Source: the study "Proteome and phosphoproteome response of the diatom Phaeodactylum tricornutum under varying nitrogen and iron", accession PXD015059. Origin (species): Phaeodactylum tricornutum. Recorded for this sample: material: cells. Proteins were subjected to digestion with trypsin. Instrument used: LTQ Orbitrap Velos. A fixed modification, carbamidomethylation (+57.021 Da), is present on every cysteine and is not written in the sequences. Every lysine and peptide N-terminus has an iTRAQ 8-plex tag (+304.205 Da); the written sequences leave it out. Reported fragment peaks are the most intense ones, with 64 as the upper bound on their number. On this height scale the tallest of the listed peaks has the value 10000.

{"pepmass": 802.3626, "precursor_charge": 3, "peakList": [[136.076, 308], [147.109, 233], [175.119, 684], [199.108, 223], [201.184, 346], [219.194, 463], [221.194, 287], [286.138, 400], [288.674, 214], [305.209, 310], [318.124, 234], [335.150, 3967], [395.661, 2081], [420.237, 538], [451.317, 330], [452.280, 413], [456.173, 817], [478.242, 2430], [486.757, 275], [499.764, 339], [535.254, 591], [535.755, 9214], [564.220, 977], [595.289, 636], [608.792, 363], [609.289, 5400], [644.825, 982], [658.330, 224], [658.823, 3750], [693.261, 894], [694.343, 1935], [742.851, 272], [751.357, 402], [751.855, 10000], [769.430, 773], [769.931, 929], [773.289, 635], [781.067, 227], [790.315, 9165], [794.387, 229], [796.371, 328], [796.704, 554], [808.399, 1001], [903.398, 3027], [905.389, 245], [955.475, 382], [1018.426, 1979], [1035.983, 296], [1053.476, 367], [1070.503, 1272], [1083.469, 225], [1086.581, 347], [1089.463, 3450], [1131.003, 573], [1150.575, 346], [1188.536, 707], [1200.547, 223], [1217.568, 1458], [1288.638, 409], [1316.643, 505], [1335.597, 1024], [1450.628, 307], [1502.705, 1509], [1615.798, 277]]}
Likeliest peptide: DRTYDDFVADLPENDCR, 90%
Modified residues: only the fixed ones
Calculated mass: 2404.0908 Da
Precursor mass error: -10.3 ppm
Matched intensity: 87%
Bond coverage: 13 of 16
Protein's organism: Phaeodactylum tricornutum
Observed mass: 2404.066 Da
Order taken from the database: T3-D5, N14-D15
Interpreted peaks:
y1+ +R 175.12
y2+ +C 335.15
y4+ +ND 564.22
y5+ +E 693.26
y6+ +P 790.32
y6++ 395.66
y7+ +L 903.40
y8+ +D 1018.43
y9+ +A 1089.46
y10+ +V 1188.54
y11+ +F 1335.60
y12+ +D 1450.63
b1+ +D 420.24
b2++ +R 288.67
b5+ +TYD 955.48
b5++ 478.24
b6+ +D 1070.50
b6++ 535.76
b7+ +F 1217.57
b7++ 609.29
b8+ +V 1316.64
b8++ 658.82
b9++ +A 694.34
b10+ +D 1502.71
b10++ 751.86
b11+ +L 1615.80
b11++ 808.40
b15++ 1035.98
y2-NH3+ 318.12
y6-NH3+ 773.29
b6-NH3+ 1053.48
b7-NH3+ 1200.55
b10-H2O++ 742.85
precursor-H2O+++ 796.37
int. VAD 286.14
int. PEND 456.17
immonium Y 136.08
precursor-H2O+++ M+1 796.70